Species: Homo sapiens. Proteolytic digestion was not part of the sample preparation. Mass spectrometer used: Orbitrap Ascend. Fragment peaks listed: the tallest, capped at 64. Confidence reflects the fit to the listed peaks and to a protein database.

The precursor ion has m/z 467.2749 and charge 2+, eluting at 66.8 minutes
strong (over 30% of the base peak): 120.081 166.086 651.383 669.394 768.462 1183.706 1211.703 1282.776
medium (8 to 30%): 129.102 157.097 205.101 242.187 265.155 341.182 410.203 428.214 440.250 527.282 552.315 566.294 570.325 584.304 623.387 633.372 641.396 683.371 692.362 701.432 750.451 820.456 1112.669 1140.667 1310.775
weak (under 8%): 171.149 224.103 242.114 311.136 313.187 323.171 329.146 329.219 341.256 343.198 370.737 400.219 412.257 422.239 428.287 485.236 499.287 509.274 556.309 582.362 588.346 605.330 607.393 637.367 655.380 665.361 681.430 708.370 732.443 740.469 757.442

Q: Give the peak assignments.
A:
166.09 → y1 +F
265.16 → y2 +V
605.33 → y6
692.36 → y7 +S
820.46 → y8 +K
242.19 → b2 +LK
329.22 → b3 +S
570.33 → b6 +PGS
669.39 → b7 +V
768.46 → b8 +V
552.32 → b6-H2O
651.38 → b7-H2O
750.45 → b8-H2O
641.40 → a7
740.47 → a8
224.10 → internal SPG-H2O
242.11 → internal SPG
313.19 → internal KSP
329.15 → internal SPGS
341.18 → internal PGSV
343.20 → internal GSVV
440.25 → internal PGSVV
120.08 → immonium F

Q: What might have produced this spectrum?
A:
1. LKSPGSVVF	almost certain, 99%

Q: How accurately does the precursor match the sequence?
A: We calculate m/z 467.2738, so the error is +2.3 ppm.